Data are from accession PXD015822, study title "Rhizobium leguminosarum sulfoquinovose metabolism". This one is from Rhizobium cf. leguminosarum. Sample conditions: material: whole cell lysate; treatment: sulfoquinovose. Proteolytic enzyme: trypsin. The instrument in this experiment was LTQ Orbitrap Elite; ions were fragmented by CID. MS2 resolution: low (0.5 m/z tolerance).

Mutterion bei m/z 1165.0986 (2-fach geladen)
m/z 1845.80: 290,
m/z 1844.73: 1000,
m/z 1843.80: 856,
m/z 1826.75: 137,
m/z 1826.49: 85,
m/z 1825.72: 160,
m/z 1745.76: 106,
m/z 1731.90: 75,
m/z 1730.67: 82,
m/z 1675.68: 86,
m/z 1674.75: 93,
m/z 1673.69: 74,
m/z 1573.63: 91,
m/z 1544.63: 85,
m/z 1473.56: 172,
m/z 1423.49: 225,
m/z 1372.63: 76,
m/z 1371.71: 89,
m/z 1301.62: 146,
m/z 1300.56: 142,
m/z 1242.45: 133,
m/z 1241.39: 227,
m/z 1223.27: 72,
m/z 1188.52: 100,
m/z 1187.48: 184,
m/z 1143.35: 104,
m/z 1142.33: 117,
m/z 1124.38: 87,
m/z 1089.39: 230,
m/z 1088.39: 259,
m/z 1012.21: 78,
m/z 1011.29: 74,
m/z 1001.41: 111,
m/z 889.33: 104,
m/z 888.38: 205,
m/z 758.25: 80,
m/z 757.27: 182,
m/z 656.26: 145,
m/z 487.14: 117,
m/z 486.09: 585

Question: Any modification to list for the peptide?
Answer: Modifications to report: none.

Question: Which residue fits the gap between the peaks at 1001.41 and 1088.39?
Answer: Gap 86.98: serine (S), residue mass 87.03.

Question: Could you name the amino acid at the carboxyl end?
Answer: It is arginine (R).

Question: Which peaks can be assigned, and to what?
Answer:
| m/z | ion |
|---|---|
| 486.09 | y4+ |
| 656.26 | y6+ |
| 757.27 | y7+ |
| 888.38 | y8+ |
| 1001.41 | y9+ |
| 1088.39 | y10+ |
| 1187.48 | y11+ |
| 1300.56 | y12+ |
| 1371.71 | y13+ |
| 1674.75 | y16+ |
| 1745.76 | y17+ |
| 1142.33 | b13+ |
| 1241.39 | b14+ |
| 1673.69 | b18+ |
| 1730.67 | b19+ |
| 1843.80 | b20+ |
| 1011.29 | b12-H2O+ |
| 1012.21 | b12-NH3+ |
| 1124.38 | b13-H2O+ |
| 1223.27 | b14-H2O+ |
| 1423.49 | b16-H2O+ |
| 1825.72 | b20-H2O+ |
| 1544.63 | a17+ |
| 487.14 | y4+ 13C |
| 758.25 | y7+ 13C |
| 889.33 | y8+ 13C |
| 1143.35 | b13+ 13C |
| 1188.52 | y11+ 13C |
| 1242.45 | b14+ 13C |
| 1301.62 | y12+ 13C |
| 1372.63 | y13+ 13C |
| 1675.68 | y16+ 13C |

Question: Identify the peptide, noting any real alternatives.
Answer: DGPSAGVAMATAIVSIMTGIPVDR 99%

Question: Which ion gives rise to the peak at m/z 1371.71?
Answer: m/z 1371.71 = y13+; the last 13 residues (AIVSIMTGIPVDR), charge 1+.

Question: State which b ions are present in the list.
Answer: b13, b14, b18, b19 and b20.

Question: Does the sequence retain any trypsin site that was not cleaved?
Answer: No.